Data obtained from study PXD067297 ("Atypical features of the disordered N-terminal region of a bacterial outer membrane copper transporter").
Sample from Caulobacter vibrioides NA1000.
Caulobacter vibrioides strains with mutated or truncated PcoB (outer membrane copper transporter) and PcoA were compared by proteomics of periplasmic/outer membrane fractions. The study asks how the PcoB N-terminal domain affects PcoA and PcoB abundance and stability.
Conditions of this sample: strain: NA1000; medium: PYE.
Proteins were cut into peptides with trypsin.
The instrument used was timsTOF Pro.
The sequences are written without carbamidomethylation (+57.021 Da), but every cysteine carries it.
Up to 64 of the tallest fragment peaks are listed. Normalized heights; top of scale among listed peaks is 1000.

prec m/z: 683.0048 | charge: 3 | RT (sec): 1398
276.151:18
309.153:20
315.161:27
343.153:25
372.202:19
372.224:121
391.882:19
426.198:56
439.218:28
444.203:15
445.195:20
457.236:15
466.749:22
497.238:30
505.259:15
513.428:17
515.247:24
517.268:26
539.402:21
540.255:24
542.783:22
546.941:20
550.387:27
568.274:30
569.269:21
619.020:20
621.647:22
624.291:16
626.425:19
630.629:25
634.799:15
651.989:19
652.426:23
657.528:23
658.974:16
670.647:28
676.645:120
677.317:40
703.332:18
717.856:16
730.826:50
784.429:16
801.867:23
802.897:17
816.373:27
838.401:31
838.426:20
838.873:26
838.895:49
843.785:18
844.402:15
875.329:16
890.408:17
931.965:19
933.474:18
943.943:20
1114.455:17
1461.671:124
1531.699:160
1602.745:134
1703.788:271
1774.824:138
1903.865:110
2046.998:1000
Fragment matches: 372.224: y_3 | 466.749: y_8(2+) | 517.268: y_9(2+) | 784.429: b_8 | 838.401: b_16(2+) | 677.317: parent-NH3(3+) | 2046.998: parent | 838.895: b_16(2+)+i
Interpretation: GEIDKAVADDTVSMKDPQK
Reliability: 60%
Precursor neutral mass: 2045.993 Da